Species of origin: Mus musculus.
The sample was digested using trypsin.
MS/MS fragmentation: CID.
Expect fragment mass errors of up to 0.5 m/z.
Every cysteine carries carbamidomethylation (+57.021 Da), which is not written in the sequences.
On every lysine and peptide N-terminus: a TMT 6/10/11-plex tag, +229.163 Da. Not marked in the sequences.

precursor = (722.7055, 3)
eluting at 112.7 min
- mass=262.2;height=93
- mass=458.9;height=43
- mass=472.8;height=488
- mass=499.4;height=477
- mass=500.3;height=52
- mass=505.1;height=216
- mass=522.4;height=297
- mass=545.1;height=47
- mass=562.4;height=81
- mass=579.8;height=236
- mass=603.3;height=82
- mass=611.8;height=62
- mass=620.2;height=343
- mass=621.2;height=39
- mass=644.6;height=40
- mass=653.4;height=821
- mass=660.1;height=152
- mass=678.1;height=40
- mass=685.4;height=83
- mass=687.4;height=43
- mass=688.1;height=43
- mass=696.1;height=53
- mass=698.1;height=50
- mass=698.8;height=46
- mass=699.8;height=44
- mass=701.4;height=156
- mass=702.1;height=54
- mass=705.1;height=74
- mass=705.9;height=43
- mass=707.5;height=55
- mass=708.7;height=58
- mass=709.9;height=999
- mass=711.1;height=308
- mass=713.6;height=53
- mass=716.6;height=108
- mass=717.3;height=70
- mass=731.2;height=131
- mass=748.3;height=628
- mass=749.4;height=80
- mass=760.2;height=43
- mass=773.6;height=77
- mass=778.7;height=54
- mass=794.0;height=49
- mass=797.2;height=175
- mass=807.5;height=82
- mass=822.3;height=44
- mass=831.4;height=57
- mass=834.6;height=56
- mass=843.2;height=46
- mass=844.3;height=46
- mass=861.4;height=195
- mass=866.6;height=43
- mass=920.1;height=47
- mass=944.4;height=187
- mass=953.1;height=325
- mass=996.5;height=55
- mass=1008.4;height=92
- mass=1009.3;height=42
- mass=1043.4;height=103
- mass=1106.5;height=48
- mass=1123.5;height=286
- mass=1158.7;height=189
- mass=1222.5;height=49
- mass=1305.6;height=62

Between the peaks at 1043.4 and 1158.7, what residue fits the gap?
Subtraction gives 115.3, which matches the residue mass of aspartate (D) (115.0).

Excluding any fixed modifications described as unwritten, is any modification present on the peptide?
No, there is none to report.

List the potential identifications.
GLVPSNFVDFIQDNESR (confident)

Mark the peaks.
mz,ion
262.2,y2
620.2,y5
748.3,y6
861.4,y7
1008.4,y8
1123.5,y9
562.4,y9(2+)
1222.5,y10
611.8,y10(2+)
685.4,y11(2+)
834.6,y14(2+)
499.4,b3
944.4,b7
472.8,b7(2+)
1043.4,b8
522.4,b8(2+)
1158.7,b9
579.8,b9(2+)
1305.6,b10
653.4,b10(2+)
709.9,b11(2+)
831.4,b13(2+)
953.1,b15(2+)
996.5,b16(2+)
731.2,y6-17
1106.5,y9-17
505.1,y4 or y8(2+)
701.4,b11-18(2+) or b11-17(2+)
716.6,precursor-18(3+)
500.3,b3+i
621.2,y5+i
749.4,y6+i
1009.3,y8+i

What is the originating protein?
RIMS-binding protein 2 (Rimbp2, Q80U40), residues 236 to 252.

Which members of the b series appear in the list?
b3, b7, b8, b9, b10, b11, b13, b15 and b16.

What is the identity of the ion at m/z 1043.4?
At m/z 1043.4: b8, corresponding to the first 8 residues (GLVPSNFV), charge 1+.